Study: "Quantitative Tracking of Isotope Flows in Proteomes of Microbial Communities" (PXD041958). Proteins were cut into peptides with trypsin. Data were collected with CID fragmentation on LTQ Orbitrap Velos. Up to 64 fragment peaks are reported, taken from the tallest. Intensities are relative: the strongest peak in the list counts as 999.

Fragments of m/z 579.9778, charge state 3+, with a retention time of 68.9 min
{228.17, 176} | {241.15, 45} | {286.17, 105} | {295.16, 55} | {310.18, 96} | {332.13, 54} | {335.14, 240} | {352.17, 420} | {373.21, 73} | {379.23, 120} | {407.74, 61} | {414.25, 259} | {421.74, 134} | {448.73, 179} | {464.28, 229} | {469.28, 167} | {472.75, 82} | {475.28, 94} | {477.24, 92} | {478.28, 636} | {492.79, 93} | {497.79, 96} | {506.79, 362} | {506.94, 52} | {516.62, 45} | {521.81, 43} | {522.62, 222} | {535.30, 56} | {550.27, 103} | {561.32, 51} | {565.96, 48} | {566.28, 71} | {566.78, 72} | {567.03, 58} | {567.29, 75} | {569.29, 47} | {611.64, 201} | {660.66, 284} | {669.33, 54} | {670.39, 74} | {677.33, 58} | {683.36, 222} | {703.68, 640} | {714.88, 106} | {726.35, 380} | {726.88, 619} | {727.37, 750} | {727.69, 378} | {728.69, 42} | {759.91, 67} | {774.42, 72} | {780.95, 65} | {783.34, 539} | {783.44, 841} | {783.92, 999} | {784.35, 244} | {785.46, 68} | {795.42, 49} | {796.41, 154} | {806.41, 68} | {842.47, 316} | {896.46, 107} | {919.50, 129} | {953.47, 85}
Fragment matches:
  310.18 y2
  669.33 y5
  726.35 y6
  896.46 y8
  448.73 y8²⁺
  953.47 y9
  477.24 y9²⁺
  683.36 y13²⁺
  726.88 y14²⁺
  522.62 y15³⁺
  286.17 b3
  373.21 b4
  842.47 b9
  421.74 b9²⁺
  478.28 b10²⁺
  506.79 b11²⁺
  535.30 b12²⁺
  714.88 b15²⁺
  796.41 b16²⁺
  774.42 y15-H2O²⁺
  469.28 b10-H2O²⁺
  497.79 b11-H2O²⁺
Best match: TALSGKNIGLGGDMLYK
Confidence: 99%
Other contenders: none
Modifications: none
Precursor error: -0.9 ppm
Intensity explained: 35%
Backbone bonds with an ion: 10 of 16